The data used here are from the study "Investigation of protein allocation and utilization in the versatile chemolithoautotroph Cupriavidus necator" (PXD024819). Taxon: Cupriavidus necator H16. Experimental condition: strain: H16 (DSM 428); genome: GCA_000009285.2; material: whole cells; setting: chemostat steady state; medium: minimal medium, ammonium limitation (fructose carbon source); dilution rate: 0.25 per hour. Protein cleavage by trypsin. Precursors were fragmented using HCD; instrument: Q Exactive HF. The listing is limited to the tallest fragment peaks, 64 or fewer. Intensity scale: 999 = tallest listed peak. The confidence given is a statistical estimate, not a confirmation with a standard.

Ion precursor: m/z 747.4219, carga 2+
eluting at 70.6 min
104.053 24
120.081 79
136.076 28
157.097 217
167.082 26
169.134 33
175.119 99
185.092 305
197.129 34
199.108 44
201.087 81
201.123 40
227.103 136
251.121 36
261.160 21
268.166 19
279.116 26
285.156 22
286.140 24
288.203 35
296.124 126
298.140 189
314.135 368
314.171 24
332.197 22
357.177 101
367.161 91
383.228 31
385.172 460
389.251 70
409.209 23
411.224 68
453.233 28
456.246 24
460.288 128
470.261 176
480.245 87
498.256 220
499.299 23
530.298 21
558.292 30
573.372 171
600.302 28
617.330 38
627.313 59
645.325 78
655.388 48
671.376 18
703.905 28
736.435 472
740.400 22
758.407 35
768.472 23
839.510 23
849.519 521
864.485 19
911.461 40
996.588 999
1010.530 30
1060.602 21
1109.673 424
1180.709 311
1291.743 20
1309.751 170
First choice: SPEALFLYLATLR, 0.99
Modified residues: none
Chemical formula: C71H112N16O19
Mass error: +0.2 ppm
Explained intensity: 92%
Precursor neutral mass: 1492.829 Da
Stretches of unproven order: none
Labelled peaks:
imm F: 120.081
imm Y: 136.076
a2: 157.097
b2-18: 167.082
y1: 175.119
b2: 185.092
int PE-28: 199.108
int EA: 201.087
int PE: 227.103
int LF: 261.160
a3: 286.140
y2: 288.203
b3-18: 296.124
int PEA: 298.140
b3: 314.135
int EAL: 314.171
int ALF: 332.197
a4: 357.177
b4-18: 367.161
b4: 385.172
y3: 389.251
int PEAL: 411.224
y4: 460.288
a5: 470.261
b5-18: 480.245
b5: 498.256
int PEALF: 558.292
y5: 573.372
a6: 617.330
b6-18: 627.313
b6: 645.325
int PEALFL: 671.376
y12(2+): 703.905
y6: 736.435
b7-18: 740.400
b7: 758.407
y7: 849.519
y8: 996.588
y9: 1109.673
y10: 1180.709
y11-18: 1291.743
y11: 1309.751